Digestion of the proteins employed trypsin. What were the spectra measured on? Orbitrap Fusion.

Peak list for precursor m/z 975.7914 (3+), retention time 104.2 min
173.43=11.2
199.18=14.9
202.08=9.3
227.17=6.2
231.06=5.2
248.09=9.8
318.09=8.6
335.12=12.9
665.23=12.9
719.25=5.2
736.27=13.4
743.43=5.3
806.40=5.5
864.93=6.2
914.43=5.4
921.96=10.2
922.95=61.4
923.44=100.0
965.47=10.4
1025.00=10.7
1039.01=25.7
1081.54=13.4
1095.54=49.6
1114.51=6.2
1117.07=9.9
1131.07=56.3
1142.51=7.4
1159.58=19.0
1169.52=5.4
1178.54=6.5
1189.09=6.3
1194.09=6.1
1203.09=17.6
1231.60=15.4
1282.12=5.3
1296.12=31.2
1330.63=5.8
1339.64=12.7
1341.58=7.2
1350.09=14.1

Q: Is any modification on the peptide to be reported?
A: Nope.

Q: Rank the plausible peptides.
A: LLSEQAGPDRDRNLYNSFLAGSGESND
How sure: almost certain, 99%
Other contenders: none

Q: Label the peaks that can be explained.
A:
- a2, 199.18
- int. NS, 202.08
- b2, 227.17
- y2-NH3, 231.06
- y2, 248.09
- y3-NH3, 318.09
- y3, 335.12
- y7, 665.23
- y8, 736.27
- b15^2, 864.93
- b16^2, 921.96
- b17^2, 965.47
- b18^2, 1039.01
- b19^2, 1095.54
- b20^2, 1131.07
- y21^2, 1142.51
- b21^2, 1159.58
- y22-NH3^2, 1169.52
- b22-H2O^2, 1194.09
- b22^2, 1203.09
- b23^2, 1231.60
- b24^2, 1296.12
- b25-H2O^2, 1330.63
- b25^2, 1339.64
- y25-NH3^2, 1341.58
- y25^2, 1350.09

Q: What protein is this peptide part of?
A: ATP synthase subunit b (atpF, A0ABV1DHN2, Enterocloster hominis), residues 137 to 163.

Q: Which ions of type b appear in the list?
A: b2, b15, b16, b17, b18, b19, b20, b21, b22, b23, b24 and b25.